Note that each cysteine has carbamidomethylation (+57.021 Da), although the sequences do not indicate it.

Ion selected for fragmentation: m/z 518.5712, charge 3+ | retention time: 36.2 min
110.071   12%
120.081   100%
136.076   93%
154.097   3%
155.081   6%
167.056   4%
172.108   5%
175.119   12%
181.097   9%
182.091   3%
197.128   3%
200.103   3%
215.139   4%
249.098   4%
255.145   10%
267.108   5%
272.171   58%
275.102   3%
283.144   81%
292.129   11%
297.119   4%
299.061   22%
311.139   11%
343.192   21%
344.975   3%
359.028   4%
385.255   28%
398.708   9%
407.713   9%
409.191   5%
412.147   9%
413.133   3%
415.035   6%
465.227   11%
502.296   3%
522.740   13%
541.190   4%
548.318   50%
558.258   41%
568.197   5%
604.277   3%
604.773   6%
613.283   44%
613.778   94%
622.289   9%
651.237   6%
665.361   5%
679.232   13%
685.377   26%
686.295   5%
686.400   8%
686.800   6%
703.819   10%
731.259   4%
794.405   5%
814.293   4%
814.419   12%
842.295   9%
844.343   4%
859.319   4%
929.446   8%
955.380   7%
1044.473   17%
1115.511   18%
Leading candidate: FYQADDEHYIPR
Reliability: secure
Modifications: none; Monoisotopic mass: 1552.6947 Da; Mass error: -1.9 ppm; Bond coverage: 11 of 11; Precursor neutral mass: 1552.692 Da
Peak identities: 120.08 = imm(F); 613.78 = y10-NH3 2+; 136.08 = imm(Y); 283.14 = a2; 272.17 = y2; 548.32 = y4; 613.28 = y10-H2O 2+; 558.26 = y9 2+; 385.26 = y3; 685.38 = y5; 343.19 = y5 2+; 1115.51 = y9; 1044.47 = y8; 522.74 = y8 2+; 814.42 = y6; 175.12 = y1; 110.07 = imm(H); 292.13 = int(YQ); 465.23 = y7 2+; 311.14 = b2; 255.15 = y2-NH3; 703.82 = y11 2+; 622.29 = y10 2+; 398.71 = y6-H2O 2+; 407.71 = y6 2+; 929.45 = y7; 172.11 = int(QA-CO); 267.11 = int(EH); 249.10 = int(EH-H2O); 200.10 = int(QA)

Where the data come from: Organism(s): Homo sapiens. Fragmentation method: HCD.